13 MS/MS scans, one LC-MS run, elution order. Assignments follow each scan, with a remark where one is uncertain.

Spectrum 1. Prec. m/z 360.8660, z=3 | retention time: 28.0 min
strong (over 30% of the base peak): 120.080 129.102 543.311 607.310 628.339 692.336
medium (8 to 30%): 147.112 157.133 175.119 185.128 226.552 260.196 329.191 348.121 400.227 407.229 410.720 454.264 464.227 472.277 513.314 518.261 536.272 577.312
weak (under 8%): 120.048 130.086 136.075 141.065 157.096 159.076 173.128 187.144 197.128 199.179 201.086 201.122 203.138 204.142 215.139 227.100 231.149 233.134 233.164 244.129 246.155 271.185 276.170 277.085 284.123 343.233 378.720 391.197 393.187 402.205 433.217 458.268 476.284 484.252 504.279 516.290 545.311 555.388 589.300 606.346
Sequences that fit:
#1 IFKDIAM[+15.9949]AR (very strong, 99%)
Molecular formula: C48H81N13O13S
Calculated monoisotopic mass: 1079.5798 Da
Mass error: -3.3 ppm
Matched intensity: 30%
Bonds covered: 8 of 8
Ion assignments: {"y1": 175.119, "y2": 246.155, "y3": 393.187, "y4": 464.227, "y5": 577.312, "y6": 692.336, "y7²⁺": 410.720, "y8²⁺": 484.252, "b4": 504.279, "y3-CH4SO": 329.191, "y4-CH4SO": 400.227, "y5-CH4SO": 513.314, "y6-CH4SO": 628.339, "y7-CH4SO²⁺": 378.720, "y7-NH3²⁺": 402.205, "b4-NH3²⁺": 244.129, "a2": 233.164, "a4": 476.284, "immonium F": 120.080}

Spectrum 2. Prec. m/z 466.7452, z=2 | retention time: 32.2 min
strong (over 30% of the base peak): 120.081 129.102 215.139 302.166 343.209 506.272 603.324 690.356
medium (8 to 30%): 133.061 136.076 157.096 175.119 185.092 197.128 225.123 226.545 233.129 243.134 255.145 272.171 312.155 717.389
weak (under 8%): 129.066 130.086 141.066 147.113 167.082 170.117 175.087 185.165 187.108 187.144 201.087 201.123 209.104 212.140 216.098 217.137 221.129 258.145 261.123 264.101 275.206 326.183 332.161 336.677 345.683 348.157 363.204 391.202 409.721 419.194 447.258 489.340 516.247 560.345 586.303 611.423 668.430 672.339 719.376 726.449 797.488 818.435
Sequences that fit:
#1 ELSPYAPR (very strong, 99%)
Molecular formula: C42H65N11O13
Calculated monoisotopic mass: 931.4763 Da
Mass error: -0.5 ppm
Matched intensity: 69%
Bonds covered: 6 of 7
Ion assignments: {"y1": 175.119, "y2": 272.171, "y3": 343.209, "y4": 506.272, "y5": 603.324, "y5²⁺": 302.166, "y6": 690.356, "y6²⁺": 345.683, "b2": 243.134, "y2-NH3": 255.145, "y3-NH3": 326.183, "y5-NH3": 586.303, "y6-H2O": 672.339, "y6-H2O²⁺": 336.677, "b2-H2O": 225.123, "b3-H2O": 312.155, "a2": 215.139, "internal SP-CO": 157.096, "internal SP-H2O": 167.082, "internal SP": 185.092, "internal LS": 201.123, "internal PY-CO": 233.129, "internal PY": 261.123, "internal PYA": 332.161, "internal SPY": 348.157, "internal SPYA": 419.194, "immonium Y": 136.076}

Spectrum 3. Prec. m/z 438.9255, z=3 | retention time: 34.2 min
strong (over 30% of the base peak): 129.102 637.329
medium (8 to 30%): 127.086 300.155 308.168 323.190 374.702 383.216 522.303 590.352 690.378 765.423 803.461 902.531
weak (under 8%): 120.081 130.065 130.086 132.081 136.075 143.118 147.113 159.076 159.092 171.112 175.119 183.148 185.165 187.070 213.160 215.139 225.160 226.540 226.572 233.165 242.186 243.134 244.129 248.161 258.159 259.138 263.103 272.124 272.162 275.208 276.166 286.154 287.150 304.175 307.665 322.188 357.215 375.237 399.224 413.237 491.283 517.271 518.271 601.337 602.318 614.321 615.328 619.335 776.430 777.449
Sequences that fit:
#1 IGEIVIAQSEKK (strong, 90%)
Molecular formula: C58H103N15O19
Calculated monoisotopic mass: 1313.7555 Da
Mass error: -0.6 ppm
Matched intensity: 34%
Bonds covered: 10 of 11
Ion assignments: {"y1": 147.113, "y2": 275.208, "y4": 491.283, "y5": 619.335, "y6": 690.378, "y7": 803.461, "y8": 902.531, "y11²⁺": 601.337, "b2": 171.112, "b3": 300.155, "b4": 413.237, "y1-H2O": 129.102, "y1-NH3": 130.086, "y5-NH3": 602.318, "a2": 143.118, "a3": 272.162}

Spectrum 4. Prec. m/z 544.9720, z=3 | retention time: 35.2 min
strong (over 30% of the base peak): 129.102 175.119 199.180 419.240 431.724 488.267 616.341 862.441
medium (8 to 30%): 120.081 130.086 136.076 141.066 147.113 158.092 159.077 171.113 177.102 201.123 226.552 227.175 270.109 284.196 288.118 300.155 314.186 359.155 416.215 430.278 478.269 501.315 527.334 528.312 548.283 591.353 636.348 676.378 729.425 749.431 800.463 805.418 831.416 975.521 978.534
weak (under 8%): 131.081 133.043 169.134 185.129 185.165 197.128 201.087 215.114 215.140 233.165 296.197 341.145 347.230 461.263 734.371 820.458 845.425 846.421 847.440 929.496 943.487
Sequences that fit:
#1 KKEISENNVIMSIK (strong, 90%)
Molecular formula: C70H125N19O23S
Calculated monoisotopic mass: 1631.8916 Da
Mass error: +1.5 ppm
Matched intensity: 14%
Bonds covered: 6 of 13
Ion assignments: {"y1": 147.113, "y3": 347.230, "y4": 478.269, "y5": 591.353, "b2²⁺": 129.102, "b8": 943.487, "y1-NH3": 130.086}
Probably mixed in: GTEAIGEAAIR (2+), giving b2 159.077, y1 175.119, b3 288.118, b4 359.155, y4 430.278, y6 616.341, y7 729.425, y8 800.463

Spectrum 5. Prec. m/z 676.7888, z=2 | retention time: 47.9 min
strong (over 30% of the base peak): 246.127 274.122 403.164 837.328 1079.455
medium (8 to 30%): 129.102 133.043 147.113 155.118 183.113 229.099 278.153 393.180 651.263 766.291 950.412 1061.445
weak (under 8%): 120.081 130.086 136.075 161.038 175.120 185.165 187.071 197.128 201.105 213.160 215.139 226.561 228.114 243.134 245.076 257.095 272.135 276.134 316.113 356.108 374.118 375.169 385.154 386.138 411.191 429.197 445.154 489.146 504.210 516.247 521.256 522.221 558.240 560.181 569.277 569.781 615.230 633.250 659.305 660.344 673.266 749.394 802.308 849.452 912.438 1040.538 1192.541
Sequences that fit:
#1 C[+57.0215]LEIADEEDMK (very strong, 99%)
Molecular formula: C54H89N13O23S2
Calculated monoisotopic mass: 1351.5636 Da
Mass error: -0.4 ppm
Matched intensity: 79%
Bonds covered: 10 of 10
Ion assignments: {"y1": 147.113, "y2": 278.153, "y3": 393.180, "y4": 522.221, "y5": 651.263, "y6": 766.291, "y7": 837.328, "y8": 950.412, "y9": 1079.455, "y10": 1192.541, "b2": 274.122, "b3": 403.164, "b4": 516.247, "y1-H2O": 129.102, "y1-NH3": 130.086, "y4-H2O": 504.210, "y5-H2O": 633.250, "y9-H2O": 1061.445, "b3-H2O": 385.154, "b5-H2O": 569.277, "a1": 133.043, "a2": 246.127, "a3": 375.169, "internal AD": 187.071, "internal LE-CO": 215.139, "internal LE": 243.134, "internal DE": 245.076, "internal ADE": 316.113, "internal DEE-H2O": 356.108, "internal DEE": 374.118, "internal EIAD": 429.197, "internal ADEE": 445.154, "internal DEED": 489.146}

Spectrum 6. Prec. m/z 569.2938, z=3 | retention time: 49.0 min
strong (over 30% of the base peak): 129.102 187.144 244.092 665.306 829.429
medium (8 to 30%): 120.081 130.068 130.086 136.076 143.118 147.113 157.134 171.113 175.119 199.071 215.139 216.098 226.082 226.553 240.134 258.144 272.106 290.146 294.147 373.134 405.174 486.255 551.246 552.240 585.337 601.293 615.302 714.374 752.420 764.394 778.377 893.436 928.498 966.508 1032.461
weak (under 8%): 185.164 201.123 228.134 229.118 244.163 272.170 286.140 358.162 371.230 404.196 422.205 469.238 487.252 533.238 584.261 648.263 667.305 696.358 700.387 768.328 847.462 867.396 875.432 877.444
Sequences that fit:
#1 TIEKIDEVLNEQM[+15.9949]K (very strong, 99%)
Molecular formula: C72H124N18O27S
Calculated monoisotopic mass: 1704.8604 Da
Mass error: -0.5 ppm
Matched intensity: 44%
Bonds covered: 8 of 13
Ion assignments: {"y1": 147.113, "y2": 294.147, "y3": 422.205, "y4": 551.246, "y6": 778.377, "y7": 877.444, "b2": 215.139, "b6": 700.387, "b7": 829.429, "b8": 928.498, "y1-H2O": 129.102, "y1-NH3": 130.086, "y3-H2O": 404.196, "y4-CH4SO": 487.252, "y4-H2O": 533.238, "y5-CH4SO": 601.293, "y5-NH3": 648.263, "y6-CH4SO": 714.374, "a2": 187.144, "internal IDE": 358.162, "internal IEK": 371.230, "internal EKID": 486.255}
Probably mixed in: NEEVLFDDR (2+), giving y1 175.119, b2 244.092, y2 290.146, b3 373.134, y3 405.174, y4 552.240, y6 764.394, y7 893.436

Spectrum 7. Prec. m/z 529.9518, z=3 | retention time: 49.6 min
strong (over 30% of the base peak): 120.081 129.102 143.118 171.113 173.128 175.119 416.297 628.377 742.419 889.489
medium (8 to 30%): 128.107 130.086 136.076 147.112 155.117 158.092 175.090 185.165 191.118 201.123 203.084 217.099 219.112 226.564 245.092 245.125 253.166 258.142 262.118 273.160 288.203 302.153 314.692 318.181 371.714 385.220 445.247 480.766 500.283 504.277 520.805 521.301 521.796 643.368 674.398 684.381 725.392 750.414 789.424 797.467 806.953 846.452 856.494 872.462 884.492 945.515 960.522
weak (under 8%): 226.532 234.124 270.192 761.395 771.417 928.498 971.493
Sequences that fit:
#1 LKM[+15.9949]PLEENISELR (strong, 90%)
Molecular formula: C68H118N18O23S
Calculated monoisotopic mass: 1586.8338 Da
Mass error: -0.1 ppm
Matched intensity: 8%
Bonds covered: 4 of 12
Ion assignments: {"y1": 175.119, "y2": 288.203, "y4": 504.277, "b8": 971.493, "y1-NH3": 158.092, "y2-H2O": 270.192}

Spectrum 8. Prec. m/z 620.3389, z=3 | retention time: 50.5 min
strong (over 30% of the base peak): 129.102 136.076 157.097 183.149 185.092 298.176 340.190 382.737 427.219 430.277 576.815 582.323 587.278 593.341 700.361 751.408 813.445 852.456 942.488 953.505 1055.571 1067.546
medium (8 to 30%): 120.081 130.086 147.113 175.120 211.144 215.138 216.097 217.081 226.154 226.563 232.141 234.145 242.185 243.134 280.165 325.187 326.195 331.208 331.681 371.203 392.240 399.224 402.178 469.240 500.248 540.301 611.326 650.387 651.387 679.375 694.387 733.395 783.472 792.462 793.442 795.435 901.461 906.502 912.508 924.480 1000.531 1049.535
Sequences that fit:
#1 LPKENPLNTTGTYVVGR (very strong, 99%)
Molecular formula: C82H135N23O26
Calculated monoisotopic mass: 1857.9949 Da
Mass error: +0.0 ppm
Matched intensity: 38%
Bonds covered: 13 of 16
Ion assignments: {"y1": 175.120, "y2": 232.141, "y3": 331.208, "y4": 430.277, "y5": 593.341, "y6": 694.387, "y7": 751.408, "y8": 852.456, "y9": 953.505, "y10": 1067.546, "b2": 211.144, "b5": 582.323, "b6": 679.375, "b6²⁺": 340.190, "b7": 792.462, "b8": 906.502, "y7-H2O": 733.395, "y10-H2O": 1049.535, "b6-NH3²⁺": 331.681, "a2": 183.149, "internal NPL": 325.187, "internal PKEN": 469.240, "immonium Y": 136.076}

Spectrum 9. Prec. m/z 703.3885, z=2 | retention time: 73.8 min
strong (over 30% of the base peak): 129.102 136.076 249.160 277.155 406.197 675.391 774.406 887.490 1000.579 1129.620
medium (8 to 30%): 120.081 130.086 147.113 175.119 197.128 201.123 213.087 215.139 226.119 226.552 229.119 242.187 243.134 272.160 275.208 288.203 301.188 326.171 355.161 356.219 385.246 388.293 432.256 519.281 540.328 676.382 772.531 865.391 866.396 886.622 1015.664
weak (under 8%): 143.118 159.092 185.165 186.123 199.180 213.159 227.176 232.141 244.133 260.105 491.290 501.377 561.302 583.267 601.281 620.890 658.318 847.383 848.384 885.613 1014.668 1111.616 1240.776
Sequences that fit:
#1 YIEILVNETVGR (very strong, 99%)
Molecular formula: C63H104N16O20
Calculated monoisotopic mass: 1404.7613 Da
Mass error: +0.8 ppm
Matched intensity: 57%
Bonds covered: 8 of 11
Ion assignments: {"y1": 175.119, "y2": 232.141, "y4": 432.256, "y5": 561.302, "y7": 774.406, "y8": 887.490, "y9": 1000.579, "y10": 1129.620, "b2": 277.155, "b3": 406.197, "b4": 519.281, "y6-NH3": 658.318, "y10-H2O": 1111.616, "a2": 249.160, "a4": 491.290, "internal LV-CO": 185.165, "internal IL-CO": 199.180, "internal TV": 201.123, "internal LV": 213.159, "internal IE-CO": 215.139, "internal IL": 227.176, "internal IE": 243.134, "internal IEI": 356.219, "immonium Y": 136.076}
Probably mixed in: IDDKEYTPQEISALILKK (3+), giving y1 147.113, b2 229.119, y2 275.208, y3 388.293, y4 501.377, b5 601.281, y7 772.531, b7 865.391, y8 885.613

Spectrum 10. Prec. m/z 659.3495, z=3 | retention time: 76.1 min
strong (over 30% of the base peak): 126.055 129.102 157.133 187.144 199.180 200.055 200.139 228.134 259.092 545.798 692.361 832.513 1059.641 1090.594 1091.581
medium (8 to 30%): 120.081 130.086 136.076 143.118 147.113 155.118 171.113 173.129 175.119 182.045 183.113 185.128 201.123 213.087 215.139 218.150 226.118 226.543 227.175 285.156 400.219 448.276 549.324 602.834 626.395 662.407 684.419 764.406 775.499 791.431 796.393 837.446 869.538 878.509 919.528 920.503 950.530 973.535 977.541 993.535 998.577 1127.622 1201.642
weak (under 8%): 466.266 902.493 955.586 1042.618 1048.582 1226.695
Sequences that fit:
#1 ALSISMM[+15.9949]VEEGKPIIWR (weak, 50%)
#2 ALSISM[+15.9949]MVEEGKPIIWR (weak, 40%)
The site of the modification is ambiguous.
Ion assignments under the best match: {"y1": 175.119, "y5": 684.419, "y7": 869.538, "y8": 998.577, "y9": 1127.622, "y10": 1226.695, "b2": 185.128, "a2": 157.133}

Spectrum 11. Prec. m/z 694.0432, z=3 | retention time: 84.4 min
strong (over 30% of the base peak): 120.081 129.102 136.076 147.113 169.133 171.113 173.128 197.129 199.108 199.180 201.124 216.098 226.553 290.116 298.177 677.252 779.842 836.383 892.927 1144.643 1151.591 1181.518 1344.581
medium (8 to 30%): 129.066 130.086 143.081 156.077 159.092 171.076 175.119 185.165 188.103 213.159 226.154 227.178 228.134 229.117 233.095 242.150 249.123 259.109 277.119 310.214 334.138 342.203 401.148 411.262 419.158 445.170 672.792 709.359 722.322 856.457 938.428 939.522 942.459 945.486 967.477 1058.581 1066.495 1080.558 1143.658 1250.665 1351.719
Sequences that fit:
#1 NTSLISLTVALDDKELGYK (strong, 90%)
Molecular formula: C92H154N22O32
Calculated monoisotopic mass: 2079.1100 Da
Mass error: -1.0 ppm
Matched intensity: 23%
Bonds covered: 7 of 18
Ion assignments: {"y1": 147.113, "y8": 967.477, "y9": 1080.558, "y10": 1151.591, "y11": 1250.665, "y12": 1351.719, "b2": 216.098, "y1-H2O": 129.102, "y1-NH3": 130.086, "a2": 188.103, "immonium Y": 136.076}

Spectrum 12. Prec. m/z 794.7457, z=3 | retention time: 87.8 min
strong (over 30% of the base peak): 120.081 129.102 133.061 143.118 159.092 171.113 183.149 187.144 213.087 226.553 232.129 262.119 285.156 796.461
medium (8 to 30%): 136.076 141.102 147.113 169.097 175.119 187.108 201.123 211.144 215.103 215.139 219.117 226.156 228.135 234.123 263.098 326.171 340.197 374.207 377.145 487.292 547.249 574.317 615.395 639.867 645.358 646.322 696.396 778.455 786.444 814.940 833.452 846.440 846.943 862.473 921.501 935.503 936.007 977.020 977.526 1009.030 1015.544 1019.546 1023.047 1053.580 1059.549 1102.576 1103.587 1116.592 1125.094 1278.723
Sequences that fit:
#1 NNHEFLTTFPKDLIEHWIK (weak, 60%)
Ion assignments: {"y1": 147.113, "y8": 1053.580, "y10": 1278.723, "y10²⁺": 639.867, "y16²⁺": 1009.030, "y1-H2O": 129.102, "y14-NH3²⁺": 862.473, "y15-NH3²⁺": 936.007, "immonium F": 120.081, "immonium W": 159.092}

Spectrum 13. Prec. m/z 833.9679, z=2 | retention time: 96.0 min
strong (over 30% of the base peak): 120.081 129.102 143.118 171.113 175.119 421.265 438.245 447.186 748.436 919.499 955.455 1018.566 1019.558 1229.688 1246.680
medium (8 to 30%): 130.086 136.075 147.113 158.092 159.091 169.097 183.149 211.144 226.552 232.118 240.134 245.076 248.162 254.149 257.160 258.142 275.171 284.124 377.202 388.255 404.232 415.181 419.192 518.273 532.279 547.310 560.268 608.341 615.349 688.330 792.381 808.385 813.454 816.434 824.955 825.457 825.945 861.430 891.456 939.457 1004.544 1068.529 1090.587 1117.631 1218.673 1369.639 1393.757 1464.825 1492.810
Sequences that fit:
#1 [-17.0265]-QGIRPIVGDVVEFVR (very strong, 99%)
Molecular formula: C76H123N21O21
Calculated monoisotopic mass: 1665.9202 Da
Mass error: +0.6 ppm
Matched intensity: 52%
Bonds covered: 8 of 14
Ion assignments: {"y1": 175.119, "y6": 748.436, "y9": 1019.558, "y11": 1229.688, "y11²⁺": 615.349, "b4": 438.245, "b9": 919.499, "b10": 1018.566, "b11": 1117.631, "b12": 1246.680, "b13": 1393.757, "b14": 1492.810, "y1-NH3": 158.092, "y2-NH3": 257.160, "y3-NH3": 404.232, "b5-NH3": 518.273, "a3": 254.149, "a14": 1464.825, "prec-H2O²⁺": 824.955, "prec-NH3²⁺": 825.457, "internal PI-CO": 183.149, "internal PI": 211.144, "immonium F": 120.081}
Probably mixed in: GIEDWLFNM[+15.9949]GITEK (2+), giving y1 147.113, b2 171.113, y3 377.202, b4 415.181, y5 547.310, y7 808.385, y8 955.455, y11 1369.639

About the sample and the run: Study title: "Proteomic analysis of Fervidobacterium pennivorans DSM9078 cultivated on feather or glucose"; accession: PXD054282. The biological source of the sample is Fervidobacterium pennivorans DSM 9078. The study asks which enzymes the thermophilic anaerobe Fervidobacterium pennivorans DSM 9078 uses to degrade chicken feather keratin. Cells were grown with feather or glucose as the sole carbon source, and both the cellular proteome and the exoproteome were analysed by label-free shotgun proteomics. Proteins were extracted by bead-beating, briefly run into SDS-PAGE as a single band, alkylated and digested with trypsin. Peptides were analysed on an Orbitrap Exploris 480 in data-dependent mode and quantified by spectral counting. Sample conditions: strain: DSM 9078; genome: CP003260. The digest was prepared with trypsin. Measurements were performed with Orbitrap Exploris 480 as the instrument.